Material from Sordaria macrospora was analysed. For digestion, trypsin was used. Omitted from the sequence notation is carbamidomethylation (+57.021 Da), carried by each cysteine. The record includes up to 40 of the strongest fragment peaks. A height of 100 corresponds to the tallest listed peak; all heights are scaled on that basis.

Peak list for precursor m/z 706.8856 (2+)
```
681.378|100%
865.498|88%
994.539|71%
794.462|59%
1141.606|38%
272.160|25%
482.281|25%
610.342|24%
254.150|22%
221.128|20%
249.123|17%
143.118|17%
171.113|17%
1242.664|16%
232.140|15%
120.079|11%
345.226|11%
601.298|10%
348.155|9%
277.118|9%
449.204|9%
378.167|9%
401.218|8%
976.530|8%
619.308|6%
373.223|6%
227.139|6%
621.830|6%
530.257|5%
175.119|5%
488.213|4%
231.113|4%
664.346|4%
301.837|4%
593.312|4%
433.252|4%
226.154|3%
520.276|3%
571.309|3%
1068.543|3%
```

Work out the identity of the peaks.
{"y1": 175.119, "y2": 232.140, "y3": 345.226, "y4": 482.281, "y5": 610.342, "y6": 681.378, "y7": 794.462, "y8": 865.498, "y8^2+": 433.252, "y9": 994.539, "y10": 1141.606, "y10^2+": 571.309, "y11": 1242.664, "y11^2+": 621.830, "b2": 171.113, "b3": 272.160, "b6": 619.308, "b10": 1068.543, "y5-NH3": 593.312, "y6-NH3": 664.346, "y9-H2O": 976.530, "b3-H2O": 254.150, "b4-H2O": 401.218, "b5-H2O": 530.257, "b6-H2O": 601.298, "a2": 143.118, "int. TF-CO": 221.128, "int. TF-H2O": 231.113, "int. TF": 249.123, "int. FE": 277.118, "int. FEA": 348.155, "int. TFE": 378.167, "int. TFEA": 449.204, "immonium F": 120.079}

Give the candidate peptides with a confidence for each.
GLTFEAIAQHLGR (0.99)

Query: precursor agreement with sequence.
The calculated m/z comes out at 706.8859, for an error of -0.4 ppm.

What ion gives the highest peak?
m/z 681.378 is identified as y6, representing the last 6 residues (AQHLGR), charge 1+.